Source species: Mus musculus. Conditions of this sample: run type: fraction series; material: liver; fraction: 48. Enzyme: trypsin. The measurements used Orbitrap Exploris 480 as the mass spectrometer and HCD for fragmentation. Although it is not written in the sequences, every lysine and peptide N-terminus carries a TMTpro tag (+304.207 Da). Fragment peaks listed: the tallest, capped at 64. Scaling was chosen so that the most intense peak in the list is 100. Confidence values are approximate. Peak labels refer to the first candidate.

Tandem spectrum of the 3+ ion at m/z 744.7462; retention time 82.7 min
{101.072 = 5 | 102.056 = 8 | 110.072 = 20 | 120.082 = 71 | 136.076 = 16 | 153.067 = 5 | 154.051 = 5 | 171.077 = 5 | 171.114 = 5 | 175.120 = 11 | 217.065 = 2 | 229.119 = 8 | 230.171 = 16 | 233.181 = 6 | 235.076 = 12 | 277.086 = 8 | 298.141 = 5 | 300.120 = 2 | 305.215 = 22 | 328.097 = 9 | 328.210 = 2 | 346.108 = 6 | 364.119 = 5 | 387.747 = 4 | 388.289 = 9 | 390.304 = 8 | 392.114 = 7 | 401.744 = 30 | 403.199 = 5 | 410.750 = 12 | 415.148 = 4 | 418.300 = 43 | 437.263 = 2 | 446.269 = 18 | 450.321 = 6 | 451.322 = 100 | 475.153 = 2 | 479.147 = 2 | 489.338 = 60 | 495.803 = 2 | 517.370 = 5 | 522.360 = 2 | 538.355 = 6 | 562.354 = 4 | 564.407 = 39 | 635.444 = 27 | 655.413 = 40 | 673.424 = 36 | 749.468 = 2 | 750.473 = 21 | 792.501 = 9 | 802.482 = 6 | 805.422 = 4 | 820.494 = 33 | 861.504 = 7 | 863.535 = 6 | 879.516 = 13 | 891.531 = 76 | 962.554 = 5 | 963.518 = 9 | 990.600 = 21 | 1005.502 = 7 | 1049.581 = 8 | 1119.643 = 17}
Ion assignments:
m/z 451.32: y1 +K
m/z 564.41: y2 +L
m/z 635.44: y3 +A
m/z 750.47: y4 +D
m/z 879.52: y5 +E
m/z 418.30: b1 +I
m/z 489.34: b2 +A
m/z 673.42: b4 +PS
m/z 820.49: b5 +F
m/z 891.53: b6 +A
m/z 990.60: b7 +V
m/z 1119.64: b8 +E
m/z 861.50: y5-H2O
m/z 962.55: y6-CH4SO
m/z 1049.58: y7-CH4SO
m/z 655.41: b4-H2O
m/z 802.48: b5-H2O
m/z 390.30: a1
m/z 792.50: a5
m/z 863.54: a6
m/z 171.11: internal AV
m/z 217.07: internal SM(+15.99)-H2O
m/z 229.12: internal VE
m/z 235.08: internal SM(+15.99)
m/z 277.09: internal M(+15.99)E
m/z 346.11: internal ESM(+15.99)-H2O
m/z 364.12: internal ESM(+15.99)
m/z 392.11: internal M(+15.99)ED
m/z 403.20: internal APSF
m/z 479.15: internal SM(+15.99)ED
m/z 102.06: Imm-E
m/z 120.08: Imm-F
m/z 305.22: intact tag
Hits:
1. IAPSFAVESM(+15.99)EDALK | 0.99
Modified residues: oxidation on M10
Molecular formula: C87[13C]14H164N18[15N]4O31S
Share of listed intensity explained: 76%
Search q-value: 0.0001
Organism: Mus musculus
Stretches of unproven order: P3-S4, S9-M10